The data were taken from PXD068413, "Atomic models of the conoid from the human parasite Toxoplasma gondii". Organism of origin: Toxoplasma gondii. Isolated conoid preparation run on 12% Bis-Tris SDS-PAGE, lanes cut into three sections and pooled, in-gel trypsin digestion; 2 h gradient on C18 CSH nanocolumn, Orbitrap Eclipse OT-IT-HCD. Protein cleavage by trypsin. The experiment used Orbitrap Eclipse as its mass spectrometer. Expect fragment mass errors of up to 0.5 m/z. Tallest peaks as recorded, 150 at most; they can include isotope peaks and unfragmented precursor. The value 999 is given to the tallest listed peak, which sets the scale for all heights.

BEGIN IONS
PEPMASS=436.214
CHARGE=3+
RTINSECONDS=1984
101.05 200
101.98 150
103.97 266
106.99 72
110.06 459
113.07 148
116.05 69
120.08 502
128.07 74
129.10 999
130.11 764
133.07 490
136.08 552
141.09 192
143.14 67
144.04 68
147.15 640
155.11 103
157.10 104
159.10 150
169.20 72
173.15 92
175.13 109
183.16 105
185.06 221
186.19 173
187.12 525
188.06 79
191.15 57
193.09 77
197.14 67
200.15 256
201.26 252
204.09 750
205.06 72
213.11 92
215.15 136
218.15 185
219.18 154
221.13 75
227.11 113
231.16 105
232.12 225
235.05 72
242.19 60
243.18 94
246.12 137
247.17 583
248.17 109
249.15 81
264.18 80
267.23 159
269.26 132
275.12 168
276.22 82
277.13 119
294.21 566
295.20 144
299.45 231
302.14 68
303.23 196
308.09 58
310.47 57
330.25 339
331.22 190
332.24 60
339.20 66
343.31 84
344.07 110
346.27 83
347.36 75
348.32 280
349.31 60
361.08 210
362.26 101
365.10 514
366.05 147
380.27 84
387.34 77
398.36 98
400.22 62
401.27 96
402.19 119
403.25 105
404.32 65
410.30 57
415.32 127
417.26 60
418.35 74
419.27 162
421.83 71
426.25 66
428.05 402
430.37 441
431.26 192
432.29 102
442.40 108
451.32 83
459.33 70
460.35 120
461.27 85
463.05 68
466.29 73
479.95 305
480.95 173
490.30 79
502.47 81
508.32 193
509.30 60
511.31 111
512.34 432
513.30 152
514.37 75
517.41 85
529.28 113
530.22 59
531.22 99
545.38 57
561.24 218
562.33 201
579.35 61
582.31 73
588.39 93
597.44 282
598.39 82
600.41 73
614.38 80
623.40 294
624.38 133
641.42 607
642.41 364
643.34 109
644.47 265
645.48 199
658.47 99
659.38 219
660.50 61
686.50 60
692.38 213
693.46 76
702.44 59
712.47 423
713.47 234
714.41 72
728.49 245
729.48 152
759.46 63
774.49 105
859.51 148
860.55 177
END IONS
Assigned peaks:
147.15 y1
218.15 y2
460.35 y4
597.44 y5
299.45 y5++
728.49 y6
365.10 y6++
859.51 y7
479.95 y8++
508.32 y9++
545.38 b9++
129.10 y1-H2O
101.05 a1
264.18 a2
103.97 immonium M
110.06 immonium H
136.08 immonium Y
598.39 y5 M+1
Putative peptide: QYGVMMHEIAK - very high
Modified residues: none | Molecular formula: C57H91N15O16S2 | Share of listed intensity explained: 21% | Backbone bonds with an ion: 8 of 10 | Source protein: Uncharacterized protein (TGME49_222350, S8GJP0) | Residues: 327-337 | Protein's organism: Toxoplasma gondii | Neutral mass: 1305.620 Da